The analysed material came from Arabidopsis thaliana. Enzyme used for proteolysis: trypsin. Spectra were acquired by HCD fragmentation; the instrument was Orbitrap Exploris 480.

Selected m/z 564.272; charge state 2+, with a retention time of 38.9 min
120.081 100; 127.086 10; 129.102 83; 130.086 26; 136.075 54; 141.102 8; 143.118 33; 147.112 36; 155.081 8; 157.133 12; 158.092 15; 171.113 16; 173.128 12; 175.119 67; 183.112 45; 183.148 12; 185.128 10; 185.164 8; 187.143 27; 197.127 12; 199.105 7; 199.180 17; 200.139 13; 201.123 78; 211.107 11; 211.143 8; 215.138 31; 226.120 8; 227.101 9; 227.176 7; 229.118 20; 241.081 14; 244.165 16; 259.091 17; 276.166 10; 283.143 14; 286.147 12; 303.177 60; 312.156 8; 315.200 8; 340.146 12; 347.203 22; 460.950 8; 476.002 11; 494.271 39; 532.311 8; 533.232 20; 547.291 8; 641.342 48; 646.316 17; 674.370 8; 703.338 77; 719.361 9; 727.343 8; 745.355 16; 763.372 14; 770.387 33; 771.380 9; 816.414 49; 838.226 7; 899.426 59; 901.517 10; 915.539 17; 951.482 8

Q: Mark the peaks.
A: 175.12 is y1, 276.17 is y2, 347.20 is y3, 494.27 is y4, 641.34 is y5, 770.39 is y6, 899.43 is y7, 229.12 is b2, 158.09 is y1-17, 211.11 is b2-18, 340.15 is b3-18, 201.12 is a2, 120.08 is imm(F)

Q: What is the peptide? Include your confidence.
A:
* EVEEFFATR - 99%

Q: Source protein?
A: Aminopeptidase M1 (APM1, Q8VZH2), residues 829 to 837; the same sequence is also encoded elsewhere (other genes: 1).

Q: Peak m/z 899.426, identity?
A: At m/z 899.426: y7, corresponding to the last 7 residues (EEFFATR), charge 1+.

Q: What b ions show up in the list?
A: b2.